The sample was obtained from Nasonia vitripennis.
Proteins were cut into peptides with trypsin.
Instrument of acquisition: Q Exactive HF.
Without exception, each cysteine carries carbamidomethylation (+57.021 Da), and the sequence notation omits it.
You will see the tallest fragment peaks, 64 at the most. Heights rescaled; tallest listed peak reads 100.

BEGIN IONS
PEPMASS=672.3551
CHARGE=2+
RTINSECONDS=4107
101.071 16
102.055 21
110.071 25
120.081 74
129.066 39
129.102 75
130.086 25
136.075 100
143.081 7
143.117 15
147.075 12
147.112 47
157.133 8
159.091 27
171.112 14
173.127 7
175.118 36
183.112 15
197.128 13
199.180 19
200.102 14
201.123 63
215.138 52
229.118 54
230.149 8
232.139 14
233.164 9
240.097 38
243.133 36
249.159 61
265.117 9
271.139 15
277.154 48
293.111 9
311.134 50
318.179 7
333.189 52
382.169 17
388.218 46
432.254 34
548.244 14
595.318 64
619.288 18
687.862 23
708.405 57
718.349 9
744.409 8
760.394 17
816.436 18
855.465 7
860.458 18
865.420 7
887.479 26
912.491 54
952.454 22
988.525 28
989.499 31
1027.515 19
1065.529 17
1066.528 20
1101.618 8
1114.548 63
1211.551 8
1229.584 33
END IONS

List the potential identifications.
1. TKYVQEYVWK | very high

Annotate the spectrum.
immonium Q = 101.071; immonium E = 102.055; y1-H2O = 129.102; y1-NH3 = 130.086; immonium Y = 136.075; y1 = 147.112; immonium W = 159.091; b2 = 230.149; y2 = 333.189; y3 = 432.254; y4 = 595.318; y8 = 1114.548